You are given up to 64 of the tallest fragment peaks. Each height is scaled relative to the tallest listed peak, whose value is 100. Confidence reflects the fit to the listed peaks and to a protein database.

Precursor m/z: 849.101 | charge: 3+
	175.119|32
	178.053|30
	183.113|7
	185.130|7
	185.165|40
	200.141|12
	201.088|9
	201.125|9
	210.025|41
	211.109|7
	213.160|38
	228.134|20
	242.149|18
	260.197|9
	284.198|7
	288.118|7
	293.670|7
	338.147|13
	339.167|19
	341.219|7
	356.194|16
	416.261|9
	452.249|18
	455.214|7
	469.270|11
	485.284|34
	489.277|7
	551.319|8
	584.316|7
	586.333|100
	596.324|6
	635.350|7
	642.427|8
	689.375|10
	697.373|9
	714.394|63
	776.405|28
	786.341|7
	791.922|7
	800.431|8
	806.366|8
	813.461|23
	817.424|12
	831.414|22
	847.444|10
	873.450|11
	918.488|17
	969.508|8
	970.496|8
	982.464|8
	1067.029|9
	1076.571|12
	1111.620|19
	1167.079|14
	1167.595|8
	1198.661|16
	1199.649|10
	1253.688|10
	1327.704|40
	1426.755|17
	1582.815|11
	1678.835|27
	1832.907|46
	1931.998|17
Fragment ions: 175.119 y(1); 416.261 y(3); 642.427 y(5); 1253.688 y(11); 1582.815 y(14); 791.922 y(14)++; 873.450 y(15)++; 1832.907 y(16); 1931.998 y(17); 1067.029 y(19)++; 1167.079 y(21)++; 213.160 b(2); 284.198 b(3); 800.431 b(8); 185.165 a(2); 288.118 AES internal
Top hit: VLAESNVSYAEESSSHNVLLLQR 99%
Modifications: none; Molecular formula: C109H177N31O39; Theoretical neutral mass: 2544.2820 Da; Cleavages seen: 11 of 22; Source protein: Ribosomal RNA-processing protein 12 (RRP12, Q12754); Position in protein: 610-632; Taxon: Saccharomyces cerevisiae; Precursor neutral mass: 2544.281 Da; Residues the ladder does not order: V1-L2, S5-N6, A10-E12, S13-V18, L21-Q22

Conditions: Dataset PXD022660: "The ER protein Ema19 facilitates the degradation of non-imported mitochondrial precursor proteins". Species listed for the study: Chlamydomonas reinhardtii and Saccharomyces cerevisiae. Sample conditions: material: cell lysate; medium: full medium with 2% glucose; extract: GFP-Trap co-immunoprecipitation, on-bead tryptic digest. Cleavage enzyme: trypsin. Acquired on Q Exactive HF. Note that fragments of known charge are reported as if singly charged.